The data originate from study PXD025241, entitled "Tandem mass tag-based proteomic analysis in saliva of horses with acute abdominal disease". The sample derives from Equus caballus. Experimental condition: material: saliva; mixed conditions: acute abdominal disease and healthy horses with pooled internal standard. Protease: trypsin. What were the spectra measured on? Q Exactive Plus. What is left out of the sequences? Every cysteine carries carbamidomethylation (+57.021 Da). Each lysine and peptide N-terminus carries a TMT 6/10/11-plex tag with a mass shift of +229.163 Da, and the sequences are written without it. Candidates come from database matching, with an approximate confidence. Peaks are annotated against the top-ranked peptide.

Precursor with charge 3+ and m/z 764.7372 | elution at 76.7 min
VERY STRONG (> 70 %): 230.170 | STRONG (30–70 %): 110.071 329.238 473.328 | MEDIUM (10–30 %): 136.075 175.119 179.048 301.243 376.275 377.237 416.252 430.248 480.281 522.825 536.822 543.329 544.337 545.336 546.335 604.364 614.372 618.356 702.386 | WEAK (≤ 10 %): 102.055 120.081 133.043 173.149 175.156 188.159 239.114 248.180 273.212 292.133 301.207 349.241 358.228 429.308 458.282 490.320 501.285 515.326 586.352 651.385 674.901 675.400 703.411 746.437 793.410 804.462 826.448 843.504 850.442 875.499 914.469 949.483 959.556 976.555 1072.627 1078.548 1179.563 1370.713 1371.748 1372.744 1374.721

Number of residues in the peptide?
Residues: 16.

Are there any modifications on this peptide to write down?
None to report.

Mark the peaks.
{"y1 +K": 376.275, "y2 +P": 473.328, "y4 +TE": 703.411, "y5 +T": 804.462, "y6 +A": 875.499, "y7 +T": 976.555, "b1 +W": 416.252, "b4 +YVD": 793.410, "b5 +G": 850.442, "b6 +V": 949.483, "b7 +E": 1078.548, "immonium E": 102.055, "immonium H": 110.071, "immonium Y": 136.075, "whole tag": 230.170}

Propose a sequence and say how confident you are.
WYVDGVETHTATTEPK 99%